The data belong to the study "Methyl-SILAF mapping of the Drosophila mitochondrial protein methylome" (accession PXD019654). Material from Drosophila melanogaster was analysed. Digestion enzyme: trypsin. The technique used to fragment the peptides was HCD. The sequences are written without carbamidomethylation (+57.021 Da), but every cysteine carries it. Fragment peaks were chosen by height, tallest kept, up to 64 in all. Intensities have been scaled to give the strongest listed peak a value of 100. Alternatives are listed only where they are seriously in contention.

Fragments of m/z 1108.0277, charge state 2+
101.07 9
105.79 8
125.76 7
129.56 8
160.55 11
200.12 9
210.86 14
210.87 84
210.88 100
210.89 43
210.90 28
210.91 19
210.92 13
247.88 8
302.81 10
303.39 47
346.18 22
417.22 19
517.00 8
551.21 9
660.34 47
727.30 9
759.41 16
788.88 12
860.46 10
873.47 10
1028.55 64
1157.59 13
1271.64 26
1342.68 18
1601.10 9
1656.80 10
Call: TSQQNGEQANEPATVGSVAGGGR 90%
Mods: none
Molecular formula: C87H143N31O37
Monoisotopic mass: 2214.0261 Da
Mass error: +6.6 ppm
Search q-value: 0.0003
Source protein: histidine--tRNA ligase (HisRS, Q8IQX8)
Position in protein: 398-420
Observed mass: 2214.041 Da
Residues whose order the peaks leave open: T1-N5, G6-Q8, P12-A13, G16-V18, G20-R23
Peak identities:
101.07 9 immonium Q
105.79 8 none
125.76 7 none
129.56 8 none
160.55 11 none
200.12 9 none
210.86 14 none
210.87 84 none
210.88 100 none
210.89 43 none
210.90 28 none
210.91 19 none
210.92 13 none
247.88 8 none
302.81 10 none
303.39 47 none
346.18 22 y(4)
417.22 19 y(5)
517.00 8 none
551.21 9 none
660.34 47 y(8)
727.30 9 b(7)-H2O
759.41 16 y(9)
788.88 12 none
860.46 10 y(10)
873.47 10 none
1028.55 64 y(12)
1157.59 13 y(13)
1271.64 26 y(14)
1342.68 18 y(15)
1601.10 9 none
1656.80 10 y(18)